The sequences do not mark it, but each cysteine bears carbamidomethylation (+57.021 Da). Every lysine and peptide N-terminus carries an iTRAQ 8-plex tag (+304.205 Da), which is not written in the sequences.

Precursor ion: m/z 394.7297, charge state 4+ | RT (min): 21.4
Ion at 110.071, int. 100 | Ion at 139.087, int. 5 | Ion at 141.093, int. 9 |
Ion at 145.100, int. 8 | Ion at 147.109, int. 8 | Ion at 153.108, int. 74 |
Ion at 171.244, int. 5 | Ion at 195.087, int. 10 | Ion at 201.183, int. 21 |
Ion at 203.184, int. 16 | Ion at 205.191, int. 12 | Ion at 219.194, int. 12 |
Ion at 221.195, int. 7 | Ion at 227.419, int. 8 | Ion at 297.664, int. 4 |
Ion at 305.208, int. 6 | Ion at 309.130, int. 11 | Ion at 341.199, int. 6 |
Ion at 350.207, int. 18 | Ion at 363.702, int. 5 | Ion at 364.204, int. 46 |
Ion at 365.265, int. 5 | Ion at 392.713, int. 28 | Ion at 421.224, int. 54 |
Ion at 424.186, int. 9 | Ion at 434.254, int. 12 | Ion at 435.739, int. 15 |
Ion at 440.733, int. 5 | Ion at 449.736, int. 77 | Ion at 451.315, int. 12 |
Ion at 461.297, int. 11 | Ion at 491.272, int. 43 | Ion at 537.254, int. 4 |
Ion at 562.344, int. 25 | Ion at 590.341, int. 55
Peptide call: EGVHGGGLNK (99%)
Modifications: only the fixed ones
Chemical formula: C54[13C]14H114N20[15N]2O20
Calculated mass: 1574.8990 Da
Explained intensity: 64%
Backbone bonds with an ion: 8 of 9
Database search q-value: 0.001
From protein: Profilin (PFN2, A0A452FL85)
Position in protein: 117-126
Order not shown by the fragments: L8-N9
Assigned peaks: imm. H at 110.07; internal HG at 195.09; internal HGGG at 309.13; b4^2 at 364.20; b5^2 at 392.71; b6^2 at 421.22; b1 at 434.25; b7-H2O^2 at 440.73; b7^2 at 449.74; y1 at 451.32; b2 at 491.27; a3 at 562.34; b3 at 590.34

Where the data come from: The specimen is from Capra hircus. The digesting enzyme was trypsin. Mass spectrometer used: Q Exactive HF.